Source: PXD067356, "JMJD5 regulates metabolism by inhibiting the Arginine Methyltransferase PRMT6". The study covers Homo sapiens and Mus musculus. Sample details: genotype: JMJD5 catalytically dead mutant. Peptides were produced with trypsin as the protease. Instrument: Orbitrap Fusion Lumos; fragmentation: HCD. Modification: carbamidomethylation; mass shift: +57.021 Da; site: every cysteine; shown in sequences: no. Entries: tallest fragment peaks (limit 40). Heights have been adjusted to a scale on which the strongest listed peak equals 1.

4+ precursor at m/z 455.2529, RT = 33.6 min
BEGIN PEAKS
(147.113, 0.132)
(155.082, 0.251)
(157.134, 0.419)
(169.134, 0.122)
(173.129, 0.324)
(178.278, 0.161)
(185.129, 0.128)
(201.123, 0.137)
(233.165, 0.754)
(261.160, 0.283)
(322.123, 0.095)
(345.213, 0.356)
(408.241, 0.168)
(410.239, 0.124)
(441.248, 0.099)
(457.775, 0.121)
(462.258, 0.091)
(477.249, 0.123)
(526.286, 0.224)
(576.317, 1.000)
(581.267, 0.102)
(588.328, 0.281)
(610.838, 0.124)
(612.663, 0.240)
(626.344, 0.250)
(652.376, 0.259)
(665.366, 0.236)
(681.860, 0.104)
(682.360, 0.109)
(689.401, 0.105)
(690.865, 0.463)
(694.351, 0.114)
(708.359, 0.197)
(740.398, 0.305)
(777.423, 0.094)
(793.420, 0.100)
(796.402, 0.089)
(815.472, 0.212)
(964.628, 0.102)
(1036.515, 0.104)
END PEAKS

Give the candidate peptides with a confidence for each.
ALGPVESLQGHLRDPTK
Confidence: confident

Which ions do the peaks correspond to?
690.865 -> y12^2, 157.134 -> a2, 345.213 -> y3, 740.398 -> y13^2, 626.344 -> y11^2, 526.286 -> y9^2, 147.113 -> y1, 185.129 -> b2, 682.360 -> y12-H2O^2 iso1, 681.860 -> y12-H2O^2, 462.258 -> y8^2
Probable second peptide in the scan: SQIHDIVLVGGSTRIPK [z=4] - 581.267 -> b5, 694.351 -> b6, 793.420 -> b7, 815.472 -> y8